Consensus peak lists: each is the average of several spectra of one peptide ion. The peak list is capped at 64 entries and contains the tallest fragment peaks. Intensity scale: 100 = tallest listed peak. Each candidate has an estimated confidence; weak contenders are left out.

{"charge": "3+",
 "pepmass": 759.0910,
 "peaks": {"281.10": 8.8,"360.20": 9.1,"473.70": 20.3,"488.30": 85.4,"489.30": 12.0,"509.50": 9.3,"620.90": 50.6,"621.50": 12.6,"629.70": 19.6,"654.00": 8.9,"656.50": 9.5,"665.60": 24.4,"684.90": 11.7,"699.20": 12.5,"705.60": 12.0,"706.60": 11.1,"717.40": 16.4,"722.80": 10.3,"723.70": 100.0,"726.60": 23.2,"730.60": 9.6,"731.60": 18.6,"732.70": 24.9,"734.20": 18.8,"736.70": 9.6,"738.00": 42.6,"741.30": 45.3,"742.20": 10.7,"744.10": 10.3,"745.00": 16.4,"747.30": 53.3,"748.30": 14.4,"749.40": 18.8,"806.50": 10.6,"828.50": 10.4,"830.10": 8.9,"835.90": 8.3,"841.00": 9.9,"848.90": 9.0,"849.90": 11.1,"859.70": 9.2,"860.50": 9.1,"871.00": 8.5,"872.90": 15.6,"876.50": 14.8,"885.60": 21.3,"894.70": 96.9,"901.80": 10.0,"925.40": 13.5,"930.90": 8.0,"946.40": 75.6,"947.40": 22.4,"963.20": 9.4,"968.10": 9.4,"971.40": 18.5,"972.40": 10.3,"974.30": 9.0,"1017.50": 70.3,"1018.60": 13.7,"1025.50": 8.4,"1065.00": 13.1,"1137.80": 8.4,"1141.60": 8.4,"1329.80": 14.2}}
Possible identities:
* LLVSGSTSLISTVAPFDVPPFK, highly likely
Modifications: none
Elemental formula: C107H171N23O31
Calculated monoisotopic mass: 2274.2511 Da
Intensity explained: 45%
Protein: V-type proton ATPase subunit C (vma5, Q9HDW6)
Residues whose order the peaks leave open: V3-I10, S11-V13, P15-V18, P19-F21
Peaks accounted for: 894.70 b18^2 | 488.30 y4 | 946.40 y8 | 1017.50 y9 | 620.90 b13-18^2 | 665.60 b14^2 | 947.40 y8 M+1 | 885.60 b18-18^2 | 473.70 y8^2 | 629.70 b13^2 | 971.40 b10 | 1329.80 b14 | 1018.60 y9 M+1 | 1065.00 b21^2 | 489.30 y4 M+1 | 972.40 b10 M+1 | 656.50 b14-18^2 | 1141.60 b12-18 | 1025.50 y20^2 | 835.90 b17-18^2

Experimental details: The sample is from Schizosaccharomyces pombe. How were the ions fragmented? By CID. Fragment masses are of low resolution, good to about 0.5 m/z.